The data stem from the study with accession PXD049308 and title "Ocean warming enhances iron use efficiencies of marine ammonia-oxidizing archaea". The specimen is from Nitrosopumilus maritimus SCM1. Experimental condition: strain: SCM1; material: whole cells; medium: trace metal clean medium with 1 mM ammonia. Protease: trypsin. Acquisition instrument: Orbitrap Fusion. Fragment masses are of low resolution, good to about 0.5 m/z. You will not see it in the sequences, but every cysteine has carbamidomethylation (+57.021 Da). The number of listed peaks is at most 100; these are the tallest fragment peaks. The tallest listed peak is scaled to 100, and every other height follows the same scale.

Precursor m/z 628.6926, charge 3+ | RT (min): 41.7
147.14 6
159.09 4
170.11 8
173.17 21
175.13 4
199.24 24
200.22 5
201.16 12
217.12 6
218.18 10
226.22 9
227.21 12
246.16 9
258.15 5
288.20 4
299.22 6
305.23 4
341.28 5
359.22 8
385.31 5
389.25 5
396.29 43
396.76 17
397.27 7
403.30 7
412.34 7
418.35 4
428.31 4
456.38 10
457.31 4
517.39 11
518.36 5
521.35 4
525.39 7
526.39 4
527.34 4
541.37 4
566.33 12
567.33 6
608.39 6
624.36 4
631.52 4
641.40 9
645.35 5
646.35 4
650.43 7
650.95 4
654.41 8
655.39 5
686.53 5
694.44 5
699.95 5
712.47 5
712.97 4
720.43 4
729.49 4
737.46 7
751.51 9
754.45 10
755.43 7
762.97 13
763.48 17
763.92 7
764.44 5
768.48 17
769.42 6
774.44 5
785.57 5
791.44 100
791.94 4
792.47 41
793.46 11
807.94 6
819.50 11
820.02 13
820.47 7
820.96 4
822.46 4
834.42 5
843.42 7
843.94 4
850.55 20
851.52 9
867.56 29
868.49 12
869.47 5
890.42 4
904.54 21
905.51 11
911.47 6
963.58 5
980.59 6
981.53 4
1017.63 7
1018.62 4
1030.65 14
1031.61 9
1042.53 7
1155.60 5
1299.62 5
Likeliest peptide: LLNALENVIIPQYQQK [almost certain]
Modifications: none; Formula: C86H142N22O25; Intensity explained: 45%; Cleavages seen: 13 of 15
Marked peaks: y6+ (791.44), y6++ (396.29), b8+ (867.56), a2+ (199.24), y7+ (904.54), b8-NH3+ (850.55), y13-H2O++ (763.48), b7+ (768.48), b2+ (227.21), b8+ isotope (868.49), y4+ (566.33), y7+ isotope (905.51), b8-NH3+ isotope (851.52), b7-NH3+ (751.51), b6+ (654.41), b5+ (525.39), b4+ (412.34), y3+ (403.30), y8+ (1017.63), b9+ (980.59), b7+ isotope (769.42), y1+ (147.14), y6-NH3+ (774.44), b3+ (341.28), y2-NH3+ (258.15), y5+ (694.44), y8+ isotope (1018.62), b9+ isotope (981.53)